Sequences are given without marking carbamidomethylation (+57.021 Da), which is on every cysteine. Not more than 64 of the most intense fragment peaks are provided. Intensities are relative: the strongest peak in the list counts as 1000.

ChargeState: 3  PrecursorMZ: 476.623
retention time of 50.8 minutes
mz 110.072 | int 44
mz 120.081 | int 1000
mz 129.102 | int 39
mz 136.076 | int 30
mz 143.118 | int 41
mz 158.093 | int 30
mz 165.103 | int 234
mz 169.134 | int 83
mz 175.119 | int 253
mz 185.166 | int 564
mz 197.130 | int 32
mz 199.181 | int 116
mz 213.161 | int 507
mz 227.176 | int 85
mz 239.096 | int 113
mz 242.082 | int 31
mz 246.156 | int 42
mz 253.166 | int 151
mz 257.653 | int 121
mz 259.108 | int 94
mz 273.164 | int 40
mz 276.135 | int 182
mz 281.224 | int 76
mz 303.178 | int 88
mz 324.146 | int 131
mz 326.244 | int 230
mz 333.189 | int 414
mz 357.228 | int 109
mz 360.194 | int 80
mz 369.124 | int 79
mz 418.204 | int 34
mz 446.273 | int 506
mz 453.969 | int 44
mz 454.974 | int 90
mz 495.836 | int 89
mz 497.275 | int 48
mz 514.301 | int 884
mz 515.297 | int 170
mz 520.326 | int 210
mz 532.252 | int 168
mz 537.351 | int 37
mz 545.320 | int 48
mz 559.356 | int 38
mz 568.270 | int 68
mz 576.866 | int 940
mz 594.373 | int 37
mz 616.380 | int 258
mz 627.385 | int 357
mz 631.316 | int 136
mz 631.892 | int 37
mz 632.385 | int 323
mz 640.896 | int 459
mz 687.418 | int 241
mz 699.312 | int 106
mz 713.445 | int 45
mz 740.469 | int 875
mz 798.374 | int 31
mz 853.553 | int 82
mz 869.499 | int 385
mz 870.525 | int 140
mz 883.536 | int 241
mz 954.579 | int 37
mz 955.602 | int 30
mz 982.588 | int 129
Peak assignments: 175.119 -> y1 +R, 246.156 -> y2 +A, 333.189 -> y3 +S, 446.273 -> y4 +L, 559.356 -> y5 +L, 616.380 -> y6 +G, 687.418 -> y7 +A, 883.536 -> y9 +PV, 520.326 -> y10++ +R, 576.866 -> y11++ +L, 640.896 -> y12++ +Q, 276.135 -> b2 +FQ, 545.320 -> b4 +LR, 273.164 -> b4++, 869.499 -> b8, 982.588 -> b9 +L, 158.093 -> y1-NH3, 631.892 -> y12-H2O++, 632.385 -> y12-NH3++, 259.108 -> b2-NH3, 169.134 -> int. PV-CO, 197.130 -> int. PV, 199.181 -> int. LL-CO, 227.176 -> int. LL, 120.081 -> F immonium
Best match: FQLRPVAGLLSAR
Certainty: confident
Modified residues: none
Elemental formula: C65H110N20O16
Explained intensity: 50%
Backbone bonds with an ion: 11 of 12
Source protein: Tyrosine 3-monooxygenase (TH, P07101)

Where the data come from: The sample was obtained from Homo sapiens. The method of fragmentation was HCD.